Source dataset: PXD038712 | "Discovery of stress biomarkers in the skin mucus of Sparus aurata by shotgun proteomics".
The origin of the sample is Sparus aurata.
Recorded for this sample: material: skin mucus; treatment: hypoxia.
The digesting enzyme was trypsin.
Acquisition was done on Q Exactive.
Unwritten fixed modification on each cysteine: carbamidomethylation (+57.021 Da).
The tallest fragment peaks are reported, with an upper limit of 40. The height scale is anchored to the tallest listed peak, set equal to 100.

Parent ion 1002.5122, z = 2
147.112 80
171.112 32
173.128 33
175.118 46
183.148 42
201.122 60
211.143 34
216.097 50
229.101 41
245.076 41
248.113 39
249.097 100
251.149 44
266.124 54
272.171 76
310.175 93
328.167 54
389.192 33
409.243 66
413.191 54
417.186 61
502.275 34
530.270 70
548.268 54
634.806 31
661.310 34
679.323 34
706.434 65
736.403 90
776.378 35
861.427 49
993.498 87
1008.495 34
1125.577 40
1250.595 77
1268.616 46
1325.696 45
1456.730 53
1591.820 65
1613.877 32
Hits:
* EPAHLMSLFGGQPMVVYK | 90%
Error: +4.5 ppm | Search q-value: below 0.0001 | Protein match: Gelsolin (GSN, A0A671YZN2) | Protein positions: 520-537
Peak identities: 147.112: y1 | 173.128: int(SL-28) | 201.122: int(SL) | 229.101: int(PM) | 251.149: int(HL) | 310.175: y2 | 328.167: int(PMV) | 409.243: y3 | 417.186: b4-18 | 530.270: b5-18 | 634.806: b12(2+) | 661.310: b6-18 | 679.323: b6 | 736.403: y6 | 861.427: b8-18 | 993.498: precursor-18(2+) | 1008.495: b9-18 | 1125.577: y10 | 1250.595: b12-18 | 1268.616: b12 | 1325.696: y12 | 1456.730: y13